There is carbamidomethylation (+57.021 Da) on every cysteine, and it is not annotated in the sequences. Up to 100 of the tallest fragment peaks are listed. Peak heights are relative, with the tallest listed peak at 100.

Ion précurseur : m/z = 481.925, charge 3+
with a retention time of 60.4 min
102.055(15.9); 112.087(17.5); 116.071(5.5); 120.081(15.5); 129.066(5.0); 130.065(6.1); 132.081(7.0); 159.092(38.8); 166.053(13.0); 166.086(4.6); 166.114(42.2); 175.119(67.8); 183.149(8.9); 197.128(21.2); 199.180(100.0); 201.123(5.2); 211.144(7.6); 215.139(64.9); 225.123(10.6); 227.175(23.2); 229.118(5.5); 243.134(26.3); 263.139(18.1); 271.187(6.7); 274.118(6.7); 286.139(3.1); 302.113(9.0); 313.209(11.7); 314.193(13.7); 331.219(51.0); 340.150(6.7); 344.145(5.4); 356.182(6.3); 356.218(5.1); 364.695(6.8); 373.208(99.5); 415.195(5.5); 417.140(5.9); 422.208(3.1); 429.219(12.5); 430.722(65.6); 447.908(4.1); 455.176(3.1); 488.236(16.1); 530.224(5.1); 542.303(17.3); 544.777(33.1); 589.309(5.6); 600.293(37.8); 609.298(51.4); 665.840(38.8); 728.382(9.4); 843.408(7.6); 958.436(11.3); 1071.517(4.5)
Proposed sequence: LLELDDWLDRR
Conf.: 99%
PTMs: none
Calculated monoisotopic mass: 1442.7518 Da
Explained intensity: 87%
Bond coverage: 8 of 10
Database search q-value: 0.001
Protein match: ATPase (Synpcc7942_2148, Q31L91)
Organism: Synechococcus elongatus
Precursor neutral mass: 1442.753 Da
Cleavage: one end was not made by the enzyme
Fragment matches: a2 199.180, y5²⁺ 373.208, y1 175.119, y6²⁺ 430.722, int(LE-CO) 215.139, y9²⁺ 609.298, y2 331.219, y2²⁺ 166.114, y10²⁺ 665.840, immonium W 159.092, y9-H2O²⁺ 600.293, y8²⁺ 544.777, int(LE) 243.134, b2 227.175, immonium R-NH3 112.087, y4-NH3 542.303, y7²⁺ 488.236, immonium E 102.055, y2-NH3 314.193, y3-NH3 429.219, y2-H2O 313.209, y7-NH3 958.436, int(LE-H2O) 225.123, y5-NH3 728.382, int(DW) 302.113, y6-NH3 843.408, y5-NH3²⁺ 364.695, int(DW-CO) 274.118, int(DDW) 417.140, int(LD) 229.118, int(DWL) 415.195, int(LDD) 344.145, int(LD-CO) 201.123, b3 356.218, int(LDDW) 530.224, y8-NH3 1071.517, y6-NH3²⁺ 422.208

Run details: Sample origin: Synechococcus elongatus PCC 7942 = FACHB-805. Experimental condition: strain: PCC 7942; material: isolated thylakoid membranes; genotype: wild type; medium: BG11; treatment: growth light (40 µmol photons m-2 s-1); time: 14 days. enzyme=trypsin. What were the spectra measured on? Q Exactive.